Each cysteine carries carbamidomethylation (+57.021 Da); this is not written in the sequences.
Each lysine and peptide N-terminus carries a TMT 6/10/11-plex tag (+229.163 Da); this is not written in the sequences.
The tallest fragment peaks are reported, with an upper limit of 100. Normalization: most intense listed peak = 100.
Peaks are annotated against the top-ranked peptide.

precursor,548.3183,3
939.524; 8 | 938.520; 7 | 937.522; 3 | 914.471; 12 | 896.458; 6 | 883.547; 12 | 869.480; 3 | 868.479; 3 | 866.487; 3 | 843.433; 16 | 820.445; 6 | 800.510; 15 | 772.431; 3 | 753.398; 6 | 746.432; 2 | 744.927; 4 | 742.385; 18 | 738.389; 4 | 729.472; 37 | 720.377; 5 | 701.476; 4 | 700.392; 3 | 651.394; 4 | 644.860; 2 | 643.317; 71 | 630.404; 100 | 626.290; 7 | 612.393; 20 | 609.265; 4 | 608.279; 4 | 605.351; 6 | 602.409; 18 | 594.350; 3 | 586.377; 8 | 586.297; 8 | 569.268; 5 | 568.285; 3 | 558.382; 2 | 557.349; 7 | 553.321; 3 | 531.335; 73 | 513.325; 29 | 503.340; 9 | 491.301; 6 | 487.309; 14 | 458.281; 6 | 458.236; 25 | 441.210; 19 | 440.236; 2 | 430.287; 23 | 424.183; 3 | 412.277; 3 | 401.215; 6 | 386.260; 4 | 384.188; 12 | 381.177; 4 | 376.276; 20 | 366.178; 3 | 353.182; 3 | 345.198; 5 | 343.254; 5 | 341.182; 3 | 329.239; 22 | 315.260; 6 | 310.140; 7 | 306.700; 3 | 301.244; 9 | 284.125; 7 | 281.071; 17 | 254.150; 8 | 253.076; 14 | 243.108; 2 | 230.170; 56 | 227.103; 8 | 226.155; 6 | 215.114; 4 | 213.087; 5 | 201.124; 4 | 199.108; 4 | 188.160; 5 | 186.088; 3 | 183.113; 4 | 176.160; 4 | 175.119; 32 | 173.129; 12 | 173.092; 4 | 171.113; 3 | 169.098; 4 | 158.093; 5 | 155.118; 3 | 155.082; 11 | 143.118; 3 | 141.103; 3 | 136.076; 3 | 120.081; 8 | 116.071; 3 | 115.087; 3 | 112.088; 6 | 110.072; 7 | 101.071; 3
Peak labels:
175.12: y1 +R
401.22: y3 +PE
458.24: y4 +G
586.30: y5 +Q
643.32: y6 +G
742.39: y7 +V
843.43: y8 +T
914.47: y9 +A
329.24: b1 +V
430.29: b2 +T
531.34: b3 +T
630.40: b4 +V
729.47: b5 +V
800.51: b6 +A
158.09: y1-NH3
384.19: y3-NH3
441.21: y4-NH3
568.29: y5-H2O
569.27: y5-NH3
626.29: y6-NH3
896.46: y9-H2O
412.28: b2-H2O
513.33: b3-H2O
612.39: b4-H2O
883.55: b7-H2O
301.24: a1
503.34: a3
602.41: a4
701.48: a5
143.12: int VA-CO
155.08: int GP
171.11: int VA
173.09: int AT
173.13: int TV-CO
183.11: int TV-H2O
186.09: int GQ
199.11: int PE-CO
201.12: int TV
227.10: int PE
243.11: int GQG
284.13: int GPE
101.07: Imm-Q
112.09: Imm-R-NH3
230.17: tag ion
Peptide call: VTTVVATVGQGPER
Certainty: 0.99
Lower-ranked matches: none in contention
Monoisotopic mass: 1641.9253 Da
Matched intensity: 72%
Backbone bonds with an ion: 12 of 13
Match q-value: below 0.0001
Source protein: Glycogen synthase kinase-3 alpha (Gsk3a, Q2NL51)
Location: 100-113
Protein's organism: Mus musculus
Neutral mass: 1641.933 Da
Order taken from the database: P12-E13

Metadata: Source species: Mus musculus. The sample: material: skeletal muscle. Proteins were digested with trypsin. Spectrometer: Q Exactive HF.